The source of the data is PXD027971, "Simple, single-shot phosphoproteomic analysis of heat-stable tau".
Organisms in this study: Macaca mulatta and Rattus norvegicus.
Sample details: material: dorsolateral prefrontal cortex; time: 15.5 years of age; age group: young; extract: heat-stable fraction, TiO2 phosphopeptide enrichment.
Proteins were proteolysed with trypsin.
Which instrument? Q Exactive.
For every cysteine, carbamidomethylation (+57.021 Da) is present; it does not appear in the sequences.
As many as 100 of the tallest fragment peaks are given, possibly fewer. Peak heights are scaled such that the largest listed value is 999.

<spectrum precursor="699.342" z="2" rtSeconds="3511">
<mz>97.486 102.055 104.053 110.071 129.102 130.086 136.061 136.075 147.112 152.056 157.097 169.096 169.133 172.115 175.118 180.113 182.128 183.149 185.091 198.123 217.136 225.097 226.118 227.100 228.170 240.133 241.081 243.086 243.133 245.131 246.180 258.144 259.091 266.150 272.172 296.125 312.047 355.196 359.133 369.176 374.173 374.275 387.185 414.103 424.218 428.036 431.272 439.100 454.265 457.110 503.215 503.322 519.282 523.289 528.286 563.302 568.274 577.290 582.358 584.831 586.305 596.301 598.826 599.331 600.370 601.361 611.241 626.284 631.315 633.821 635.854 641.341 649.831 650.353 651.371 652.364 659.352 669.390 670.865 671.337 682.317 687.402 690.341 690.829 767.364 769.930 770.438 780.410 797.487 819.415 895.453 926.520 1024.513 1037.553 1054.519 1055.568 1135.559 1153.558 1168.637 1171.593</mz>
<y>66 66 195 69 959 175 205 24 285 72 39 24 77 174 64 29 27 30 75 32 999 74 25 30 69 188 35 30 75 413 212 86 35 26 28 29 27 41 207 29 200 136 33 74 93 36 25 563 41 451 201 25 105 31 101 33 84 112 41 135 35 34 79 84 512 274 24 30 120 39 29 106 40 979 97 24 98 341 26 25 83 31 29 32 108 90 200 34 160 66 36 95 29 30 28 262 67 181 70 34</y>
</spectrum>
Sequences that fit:
* MLEEKS(ph)PEKVK (0.99)
Molecular formula: C57H101N14O22PS; Theoretical neutral mass: 1396.6673 Da; Share of listed intensity explained: 65%; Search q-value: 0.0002; Precursor neutral mass: 1396.669 Da
Annotated peaks: {"Imm-E": 102.055, "Imm-M": 104.053, "y1-H2O": 129.102, "y1-NH3": 130.086, "y1": 147.112, "a2": 217.136, "internal-PE": 227.100, "y2-H2O": 228.170, "internal-EK-H2O": 240.133, "internal-EE-H2O": 241.081, "internal-LE": 243.133, "b2": 245.131, "y2": 246.180, "internal-EK": 258.144, "internal-EE": 259.091, "internal-PEK": 355.196, "internal-EEK-H2O": 369.176, "b3": 374.173, "y3": 374.275, "internal-EEK": 387.185, "internal-PEKV": 454.265, "b4": 503.215, "y4": 503.322, "y9-H3PO4 2+": 528.286, "y9-H2O 2+": 568.274, "b10-H3PO4 2+": 577.290, "y5-H2O": 582.358, "y10-H3PO4 2+": 584.831, "y5": 600.370, "b10 2+": 626.284, "b5": 631.315, "y10 2+": 633.821, "p-H3PO4 2+": 650.353, "y6-H3PO4": 669.390, "p-H2O 2+": 690.341, "p-NH3 2+": 690.829, "y6": 767.364, "y7-H3PO4": 797.487, "y7": 895.453, "y8-H3PO4": 926.520, "y8": 1024.513, "b9-H3PO4": 1054.519, "y9-H3PO4": 1055.568, "y9-H2O": 1135.559, "y9": 1153.558, "y10-H3PO4": 1168.637}